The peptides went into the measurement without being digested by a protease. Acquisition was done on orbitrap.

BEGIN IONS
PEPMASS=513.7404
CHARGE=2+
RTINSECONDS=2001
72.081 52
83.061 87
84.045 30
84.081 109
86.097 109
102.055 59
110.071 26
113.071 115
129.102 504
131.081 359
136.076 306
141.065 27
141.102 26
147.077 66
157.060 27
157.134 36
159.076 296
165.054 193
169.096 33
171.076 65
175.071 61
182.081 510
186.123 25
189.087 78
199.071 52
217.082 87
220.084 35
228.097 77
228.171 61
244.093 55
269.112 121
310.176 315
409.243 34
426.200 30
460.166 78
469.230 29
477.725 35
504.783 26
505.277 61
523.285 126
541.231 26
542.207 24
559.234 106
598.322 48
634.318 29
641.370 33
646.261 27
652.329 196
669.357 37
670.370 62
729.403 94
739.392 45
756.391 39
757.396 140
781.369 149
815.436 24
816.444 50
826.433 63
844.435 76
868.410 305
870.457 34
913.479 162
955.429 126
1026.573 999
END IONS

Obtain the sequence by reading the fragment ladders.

A precursor at m/z 513.7404 with charge 2+ means a neutral mass of 1025.466 Da.

y ions in order from the C-terminus, measured from water plus a proton (19.018):
y1 182.081: +163.063 = Y
y2 310.176: +128.095 = K
y3 409.243: +99.067 = V
y4 523.285: +114.042 = N
y5 652.329: +129.044 = E
y6 781.369: +129.040 = E
y7 868.410: +87.041 = S
y8 955.429: +87.019 = S
The last y ion falls 71.04 short of MH+, which corresponds to A

The spectrum is assigned to ASSEENVKY, calculated mass 1025.467 Da.

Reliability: very high
Peak annotations: 72.081: immonium V, 84.045: immonium E-H2O, 84.081: immonium K-NH3, 102.055: immonium E, 131.081: a2, 136.076: immonium Y, 141.065: b2-H2O, 147.077: internal SS-CO, 157.060: internal SS-H2O, 159.076: b2, 175.071: internal SS, 182.081: y1, 189.087: internal SE-CO, 199.071: internal SE-H2O, 217.082: internal SE, 228.097: b3-H2O, 228.171: internal VK, 244.093: internal EN, 310.176: y2, 409.243: y3, 426.200: y7-NH3++, 460.166: internal SEEN, 505.277: y4-H2O, 523.285: y4, 634.318: y5-H2O, 652.329: y5, 781.369: y6, 868.410: y7, 955.429: y8